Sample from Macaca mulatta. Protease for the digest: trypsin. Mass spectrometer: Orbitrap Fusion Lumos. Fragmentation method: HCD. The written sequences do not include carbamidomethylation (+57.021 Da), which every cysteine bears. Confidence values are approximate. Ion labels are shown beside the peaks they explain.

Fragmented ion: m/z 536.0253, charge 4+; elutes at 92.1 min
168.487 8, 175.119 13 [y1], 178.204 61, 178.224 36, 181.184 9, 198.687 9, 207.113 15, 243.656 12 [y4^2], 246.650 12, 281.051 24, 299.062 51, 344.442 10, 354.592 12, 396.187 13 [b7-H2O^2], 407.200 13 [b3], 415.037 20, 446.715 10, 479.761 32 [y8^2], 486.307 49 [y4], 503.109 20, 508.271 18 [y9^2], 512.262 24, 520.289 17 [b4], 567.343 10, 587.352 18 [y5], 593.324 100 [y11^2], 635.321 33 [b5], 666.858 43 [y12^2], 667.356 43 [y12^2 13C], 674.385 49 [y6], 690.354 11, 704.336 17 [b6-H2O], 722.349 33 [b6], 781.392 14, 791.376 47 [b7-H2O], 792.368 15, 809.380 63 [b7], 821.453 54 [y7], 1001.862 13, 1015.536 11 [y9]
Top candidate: SRYIDSSFGLGHFSTPLTR [very strong]
Formula: C96H145N27O29 | Monoisotopic mass: 2140.0702 Da | Error: +0.9 ppm | Matched intensity: 64% | Bonds covered: 13 of 18 | Measured neutral mass: 2140.072 Da | Residues the ladder does not order: S1-Y3, G9-L10, P16-T18